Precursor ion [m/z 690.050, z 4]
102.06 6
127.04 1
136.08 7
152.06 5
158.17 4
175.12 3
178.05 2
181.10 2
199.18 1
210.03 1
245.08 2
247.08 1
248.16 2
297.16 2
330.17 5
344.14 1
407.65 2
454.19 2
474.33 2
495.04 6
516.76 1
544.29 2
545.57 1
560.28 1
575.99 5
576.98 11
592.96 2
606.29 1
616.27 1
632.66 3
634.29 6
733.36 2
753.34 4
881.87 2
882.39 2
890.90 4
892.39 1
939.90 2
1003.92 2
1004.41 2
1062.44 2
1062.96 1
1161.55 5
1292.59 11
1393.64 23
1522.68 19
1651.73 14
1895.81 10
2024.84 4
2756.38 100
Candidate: YQGDGIVEDEEETMENNEEKKDR (secure)
Theoretical neutral mass: 2756.1719 Da | Bonds covered: 11 of 22 | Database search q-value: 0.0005 | Protein: Bcl-2-associated transcription factor 1 (BCLAF1, Q9NYF8) | Protein's organism: Homo sapiens | Order not fixed by the main ion series: Y1-I6, N16-D22
Matched peaks: 102.06: imm. E | 136.08: imm. Y | 175.12: y1 | 245.08: int. ED | 344.14: int. VED | 516.76: y8^2+ | 606.29: a6 | 616.27: b6-H2O | 634.29: b6 | 733.36: b7 | 753.34: y12-NH3^2+ | 881.87: y14-H2O^2+ | 882.39: y14-NH3^2+ | 890.90: y14^2+ | 939.90: y15-NH3^2+ | 1003.92: y16-H2O^2+ | 1004.41: y16-NH3^2+ | 1062.44: y17^2+ | 1161.55: y9 | 1292.59: y10 | 1393.64: y11 | 1522.68: y12 | 1651.73: y13 | 1895.81: y15 | 2024.84: y16

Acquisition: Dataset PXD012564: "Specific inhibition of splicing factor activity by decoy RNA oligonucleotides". The biological material was derived from Homo sapiens. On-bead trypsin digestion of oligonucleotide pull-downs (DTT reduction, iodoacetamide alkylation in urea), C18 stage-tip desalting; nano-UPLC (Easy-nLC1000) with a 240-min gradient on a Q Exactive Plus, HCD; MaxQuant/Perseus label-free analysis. Sample conditions: strain: HEK293; material: nuclear extract; extract: biotinylated RNA oligonucleotide pull-down. The sample was digested using trypsin. Fragment peaks have been charge-reduced to 1+ wherever their charge could be determined.